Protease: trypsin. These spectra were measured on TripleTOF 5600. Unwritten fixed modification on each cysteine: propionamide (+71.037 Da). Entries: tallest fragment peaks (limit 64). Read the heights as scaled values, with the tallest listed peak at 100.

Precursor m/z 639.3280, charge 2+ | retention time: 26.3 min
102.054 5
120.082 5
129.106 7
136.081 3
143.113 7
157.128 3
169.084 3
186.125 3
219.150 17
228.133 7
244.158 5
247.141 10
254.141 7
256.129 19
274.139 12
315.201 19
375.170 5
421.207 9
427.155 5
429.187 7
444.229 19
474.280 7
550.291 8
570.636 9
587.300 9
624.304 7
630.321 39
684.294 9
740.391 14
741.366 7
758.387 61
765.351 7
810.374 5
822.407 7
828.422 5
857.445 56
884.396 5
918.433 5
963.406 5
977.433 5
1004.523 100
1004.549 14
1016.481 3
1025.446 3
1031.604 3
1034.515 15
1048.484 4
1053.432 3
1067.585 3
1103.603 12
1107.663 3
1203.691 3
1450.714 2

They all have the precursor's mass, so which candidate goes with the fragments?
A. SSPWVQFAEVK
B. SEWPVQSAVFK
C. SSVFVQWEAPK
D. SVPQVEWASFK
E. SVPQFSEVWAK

C = SSVFVQWEAPK. Totals of matched b and y ions: 1 for A, 0 for B, 9 for C, 0 for D and 0 for E.

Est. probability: 99%
Fragment matches: 1004.523 [y8], 758.387 [y6], 857.445 [y7], 630.321 [y5], 315.201 [y3], 256.129 [b3-H2O], 1034.515 [b9], 274.139 [b3], 1103.603 [y9], 587.300 [y10-NH3++], 421.207 [b4], 228.133 [internal-VQ], 741.366 [y6-NH3], 102.054 [imm. E], 120.082 [imm. F], 1016.481 [b9-H2O]